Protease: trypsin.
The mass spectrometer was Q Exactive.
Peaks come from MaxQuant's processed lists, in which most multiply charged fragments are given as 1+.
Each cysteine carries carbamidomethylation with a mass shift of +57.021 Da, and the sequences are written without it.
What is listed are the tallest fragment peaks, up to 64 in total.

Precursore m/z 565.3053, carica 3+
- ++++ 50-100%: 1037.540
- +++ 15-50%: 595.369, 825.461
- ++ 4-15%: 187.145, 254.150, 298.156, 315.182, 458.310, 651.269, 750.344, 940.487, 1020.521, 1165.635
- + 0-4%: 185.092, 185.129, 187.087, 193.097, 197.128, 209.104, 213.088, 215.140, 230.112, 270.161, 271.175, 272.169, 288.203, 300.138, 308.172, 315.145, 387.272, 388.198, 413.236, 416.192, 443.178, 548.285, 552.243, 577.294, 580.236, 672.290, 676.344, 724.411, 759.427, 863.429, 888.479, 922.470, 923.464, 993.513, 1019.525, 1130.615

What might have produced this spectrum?
LTGAWKPDTEHAVIR (99%)

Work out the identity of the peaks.
185.092 → int(PD-CO)
187.145 → a2+
197.128 → b2-H2O+
209.104 → int(HA)
213.088 → int(PD)
215.140 → b2+
230.112 → int(TGA)
254.150 → b3-H2O+
271.175 → y2-NH3+
288.203 → y2+
308.172 → int(HAV)
315.145 → int(GAW)
315.182 → int(WK)
387.272 → y3+
413.236 → y7++
416.192 → int(TGAW)
443.178 → int(PDTE)
458.310 → y4+
580.236 → int(PDTEH)
595.369 → y5+
724.411 → y6+
825.461 → y7+
922.470 → y8-H2O+
923.464 → y8-NH3+
940.487 → y8+
1019.525 → y9-H2O+
1020.521 → y9-NH3+
1037.540 → y9+
1165.635 → y10+

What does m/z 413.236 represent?
Peak at m/z 413.236, assigned y7++: the last 7 residues (TEHAVIR), charge 2+.

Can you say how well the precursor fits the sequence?
theoretical_mz=565.3055; error=-0.4 ppm.

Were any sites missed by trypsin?
No site was missed.

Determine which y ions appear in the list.
y2, y3, y4, y5, y6, y7, y8, y9 and y10.